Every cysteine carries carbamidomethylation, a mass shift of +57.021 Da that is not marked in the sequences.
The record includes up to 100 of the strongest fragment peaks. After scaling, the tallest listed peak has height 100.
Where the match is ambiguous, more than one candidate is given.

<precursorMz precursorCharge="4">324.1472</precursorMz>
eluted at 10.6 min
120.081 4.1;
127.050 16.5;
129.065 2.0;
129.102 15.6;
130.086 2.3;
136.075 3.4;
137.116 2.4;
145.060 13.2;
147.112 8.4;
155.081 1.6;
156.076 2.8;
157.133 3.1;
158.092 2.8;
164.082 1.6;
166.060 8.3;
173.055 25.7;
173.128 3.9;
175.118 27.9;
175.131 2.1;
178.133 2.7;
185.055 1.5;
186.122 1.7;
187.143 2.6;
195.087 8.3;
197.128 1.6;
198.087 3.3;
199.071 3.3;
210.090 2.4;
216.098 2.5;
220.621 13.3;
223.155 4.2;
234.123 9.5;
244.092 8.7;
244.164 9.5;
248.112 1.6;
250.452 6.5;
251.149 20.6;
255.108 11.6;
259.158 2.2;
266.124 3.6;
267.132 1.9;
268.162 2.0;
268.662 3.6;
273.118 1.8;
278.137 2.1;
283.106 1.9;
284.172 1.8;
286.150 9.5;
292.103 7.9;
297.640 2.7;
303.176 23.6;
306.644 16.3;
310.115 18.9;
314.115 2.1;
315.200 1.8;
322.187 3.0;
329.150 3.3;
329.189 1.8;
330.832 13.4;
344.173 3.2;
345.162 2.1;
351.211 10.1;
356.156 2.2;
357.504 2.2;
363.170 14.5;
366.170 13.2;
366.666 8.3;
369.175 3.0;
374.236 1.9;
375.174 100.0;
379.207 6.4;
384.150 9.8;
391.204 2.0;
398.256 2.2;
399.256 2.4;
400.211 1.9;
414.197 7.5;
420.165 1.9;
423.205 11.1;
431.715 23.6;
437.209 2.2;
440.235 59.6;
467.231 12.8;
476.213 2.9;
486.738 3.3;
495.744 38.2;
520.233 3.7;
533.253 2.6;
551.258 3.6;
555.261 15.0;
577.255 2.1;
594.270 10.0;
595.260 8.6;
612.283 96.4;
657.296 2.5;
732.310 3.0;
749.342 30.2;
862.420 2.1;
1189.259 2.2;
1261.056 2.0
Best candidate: MGN[Deamidated]GALHGDHQR
Confidence: 0.99
Alternative assignments: none found
Monoisotopic mass: 1292.5680 Da
Source protein: Complement C1q tumor necrosis factor-related protein 3 (C1QTNF3, Q9BXJ4)
Neutral mass: 1292.560 Da
Annotation:
y6(2+) 375.174
y5 612.283
y3 440.235
y9(2+) 495.744
y6 749.342
y1 175.118
GN[Deamidated] internal 173.055
y2 303.176
y7(2+) 431.715
LH internal 251.149
HGD internal 310.115
y5(2+) 306.644
y4 555.261
y9(3+) 330.832
y3(2+) 220.621
y6-H2O(2+) 366.170
GN[Deamidated]-CO internal 145.060
y8(2+) 467.231
y3-NH3 423.205
y5-H2O 594.270
y2-NH3 286.150
N[Deamidated]GA internal 244.092
y5-NH3 595.260
HG internal 195.087
y6(3+) 250.452
GALH internal 379.207
LH-CO internal 223.155
HQ internal 266.124
y9-H2O(2+) 486.738
y6-NH3 732.310
y10(3+) 369.175
ALH internal 322.187
y1-NH3 158.092
y5-H2O(2+) 297.640
y7 862.420
y4(2+) 278.137
GA internal 129.065

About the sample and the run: The sample derives from Homo sapiens. Conditions of this sample: material: conditioned medium (secretome); treatment: normoxia (21% oxygen); time: 24 h; medium: serum-free DMEM; method: SILAC (heavy R10/K8 and light R0/K0, mixed 1:1); silac mix: bone tropic heavy, parental light. The protease used was trypsin. Fragmentation by HCD.